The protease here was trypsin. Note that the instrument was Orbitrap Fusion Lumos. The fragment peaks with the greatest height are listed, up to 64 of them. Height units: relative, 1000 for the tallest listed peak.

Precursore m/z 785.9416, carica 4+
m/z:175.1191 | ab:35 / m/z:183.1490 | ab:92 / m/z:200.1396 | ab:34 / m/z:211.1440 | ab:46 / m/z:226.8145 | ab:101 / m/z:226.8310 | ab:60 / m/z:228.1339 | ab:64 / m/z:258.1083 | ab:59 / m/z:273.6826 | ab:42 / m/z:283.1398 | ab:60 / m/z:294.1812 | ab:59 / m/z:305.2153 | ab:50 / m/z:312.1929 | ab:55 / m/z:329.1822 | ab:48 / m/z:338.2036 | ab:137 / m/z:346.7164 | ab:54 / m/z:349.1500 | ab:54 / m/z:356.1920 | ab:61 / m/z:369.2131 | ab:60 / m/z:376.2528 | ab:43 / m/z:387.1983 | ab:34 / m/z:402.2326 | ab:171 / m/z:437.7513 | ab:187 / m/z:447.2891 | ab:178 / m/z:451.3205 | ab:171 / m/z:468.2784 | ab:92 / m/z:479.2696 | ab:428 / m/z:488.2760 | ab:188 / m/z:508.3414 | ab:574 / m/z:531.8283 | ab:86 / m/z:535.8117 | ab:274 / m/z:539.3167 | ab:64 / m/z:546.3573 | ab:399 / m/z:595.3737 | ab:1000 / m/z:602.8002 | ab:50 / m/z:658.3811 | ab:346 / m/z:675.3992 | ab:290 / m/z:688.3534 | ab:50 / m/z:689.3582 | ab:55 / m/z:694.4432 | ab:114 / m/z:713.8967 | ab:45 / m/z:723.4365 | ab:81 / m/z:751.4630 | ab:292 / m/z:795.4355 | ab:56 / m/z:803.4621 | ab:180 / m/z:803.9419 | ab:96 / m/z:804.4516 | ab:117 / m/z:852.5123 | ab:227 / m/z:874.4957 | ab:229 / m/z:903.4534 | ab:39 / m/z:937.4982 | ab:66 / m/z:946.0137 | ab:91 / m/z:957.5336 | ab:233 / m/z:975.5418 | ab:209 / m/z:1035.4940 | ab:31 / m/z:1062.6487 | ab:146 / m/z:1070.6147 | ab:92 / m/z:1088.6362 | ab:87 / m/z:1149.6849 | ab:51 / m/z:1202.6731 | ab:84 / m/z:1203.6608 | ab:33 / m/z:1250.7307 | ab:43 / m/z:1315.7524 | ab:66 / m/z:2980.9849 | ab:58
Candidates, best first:
* (+304.21)-AAVEQATINLQYANVTSPITGVSGK(+304.21) 99%
Modifications: a TMTpro tag on the N-terminus and a TMTpro tag on K25 | Formula: C126[13C]14H232N32[15N]4O44 | Calculated mass: 3139.7374 Da | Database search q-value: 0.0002
Assigned peaks: y3 (595.37); y2 (508.34); b3 (546.36); y5 (751.46); b4 (675.40); b7-H2O (957.53); b6 (874.50); y6 (852.51); b7 (975.54); b5 (803.46); b2 (447.29); y1 (451.32); y8 (1062.65); y4 (694.44); internal-PITGV (468.28); internal-PI-CO (183.15); b8-H2O (1070.61); b8 (1088.64); y8^2+ (531.83); b9 (1202.67); b10 (1315.75); internal-IN (228.13); internal-NLQ (356.19); internal-PITG (369.21); internal-PIT-H2O (294.18); internal-EQ (258.11); internal-PIT (312.19); internal-YAN (349.15); y9 (1149.68); whole tag (305.22); internal-TIN (329.18); internal-PI (211.14); y10 (1250.73); b1 (376.25); internal-IN-CO (200.14)